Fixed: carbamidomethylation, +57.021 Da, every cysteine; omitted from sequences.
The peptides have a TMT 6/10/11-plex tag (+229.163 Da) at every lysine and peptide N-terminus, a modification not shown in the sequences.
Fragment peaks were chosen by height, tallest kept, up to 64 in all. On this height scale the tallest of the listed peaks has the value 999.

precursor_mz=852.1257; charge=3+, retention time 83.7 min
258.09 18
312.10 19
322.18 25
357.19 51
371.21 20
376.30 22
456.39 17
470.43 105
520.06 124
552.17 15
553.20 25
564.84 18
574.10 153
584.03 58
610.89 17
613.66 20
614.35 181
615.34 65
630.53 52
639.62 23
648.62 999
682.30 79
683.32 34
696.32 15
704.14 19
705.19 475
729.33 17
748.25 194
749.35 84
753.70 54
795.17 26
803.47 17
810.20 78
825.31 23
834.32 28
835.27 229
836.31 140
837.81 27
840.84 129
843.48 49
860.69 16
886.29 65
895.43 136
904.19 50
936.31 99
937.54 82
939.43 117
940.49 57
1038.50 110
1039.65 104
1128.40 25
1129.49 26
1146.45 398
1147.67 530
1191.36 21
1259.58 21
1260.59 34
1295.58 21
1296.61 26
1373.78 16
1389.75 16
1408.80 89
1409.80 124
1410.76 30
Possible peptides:
1) STPVPEVVQELPLTSPVDDFR	firm, 99%
Molecular formula: C112[13C]4H185N26[15N]O37
Theoretical neutral mass: 2553.3529 Da
Share of listed intensity explained: 63%
Bond coverage: 10 of 20
Protein match: Occludin (OCLN, Q16625)
Protein positions: 344-364
Species: Homo sapiens
Measured neutral mass: 2553.355 Da
Order not shown by the fragments: S1-V4, P5-V7, Q9-E10, P12-L13, P16-V17, F20-R21
Annotated peaks: 322.18 y2, 552.17 y4, 574.10 y10++, 614.35 b4, 615.34 b4 isotope, 630.53 y11++, 648.62 b10++, 705.19 b11++, 748.25 y6, 749.35 y6 isotope, 835.27 y7, 836.31 y7 isotope, 895.43 b15-H2O++ or b15-NH3++, 904.19 b15++, 936.31 y8, 939.43 b7, 940.49 b7 isotope, 1038.50 b8, 1129.49 y10-NH3, 1146.45 y10, 1259.58 y11, 1295.58 b10, 1408.80 b11

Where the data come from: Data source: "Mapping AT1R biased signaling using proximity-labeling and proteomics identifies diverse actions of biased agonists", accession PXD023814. Taxon: Homo sapiens. Sample details: material: cells (streptavidin-enriched proximity-labeled proteins); genotype: doxycycline-inducible AT1R-APEX overexpression; extract: biotin-streptavidin enrichment; method: TMT multiplexed labeling, Orbitrap. The digesting enzyme was trypsin. Fragmentation | CID. MS2 resolution: low (0.5 m/z tolerance).